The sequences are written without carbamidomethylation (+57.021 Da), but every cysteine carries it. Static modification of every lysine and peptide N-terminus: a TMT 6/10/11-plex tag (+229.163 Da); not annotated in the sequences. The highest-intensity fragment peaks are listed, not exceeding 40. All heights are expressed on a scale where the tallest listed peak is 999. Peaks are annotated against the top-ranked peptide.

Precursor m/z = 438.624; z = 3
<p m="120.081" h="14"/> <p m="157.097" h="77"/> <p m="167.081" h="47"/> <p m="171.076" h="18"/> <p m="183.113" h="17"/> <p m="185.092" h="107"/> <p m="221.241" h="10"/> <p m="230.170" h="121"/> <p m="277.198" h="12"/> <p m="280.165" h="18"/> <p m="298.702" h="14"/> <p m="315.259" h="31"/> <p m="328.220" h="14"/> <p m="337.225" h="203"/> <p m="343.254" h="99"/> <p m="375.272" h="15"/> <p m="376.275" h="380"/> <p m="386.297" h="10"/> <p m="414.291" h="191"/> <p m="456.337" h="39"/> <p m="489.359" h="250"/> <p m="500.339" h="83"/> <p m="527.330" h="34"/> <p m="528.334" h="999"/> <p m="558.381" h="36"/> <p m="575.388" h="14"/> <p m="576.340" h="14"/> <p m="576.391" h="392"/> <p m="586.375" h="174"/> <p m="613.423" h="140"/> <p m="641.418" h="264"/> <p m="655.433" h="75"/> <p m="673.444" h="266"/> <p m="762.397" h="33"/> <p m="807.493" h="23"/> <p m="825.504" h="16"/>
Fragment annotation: 376.275 y1 +K | 489.359 y2 +L | 576.391 y3 +S | 673.444 y4 +P | 337.225 y4^2+ | 343.254 b1 +L | 414.291 b2 +A | 528.334 b3 +N | 641.418 b4 +L | 825.504 b6 +PS | 558.381 y3-H2O | 655.433 y4-H2O | 328.220 y4-H2O^2+ | 807.493 b6-H2O | 315.259 a1 | 386.297 a2 | 500.339 a3 | 613.423 a4 | 157.097 internal-PS-CO | 167.081 internal-PS-H2O | 185.092 internal-PS | 230.170 tag ion
Call: LANLPSLK (high)
Formula: C55[13C]8H110N12[15N]2O15
Monoisotopic mass: 1312.8484 Da
Share of listed intensity explained: 90%
Cleavages seen: 7 of 7
Residues the ladder does not order: none

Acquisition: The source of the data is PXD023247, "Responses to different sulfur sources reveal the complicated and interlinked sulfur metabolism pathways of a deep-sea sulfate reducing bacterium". Sample species: Oceanidesulfovibrio marinus. Sample details: run type: fraction series; strain: CS1; material: cells. Proteins were digested with trypsin. Acquisition: HCD on Q Exactive Plus.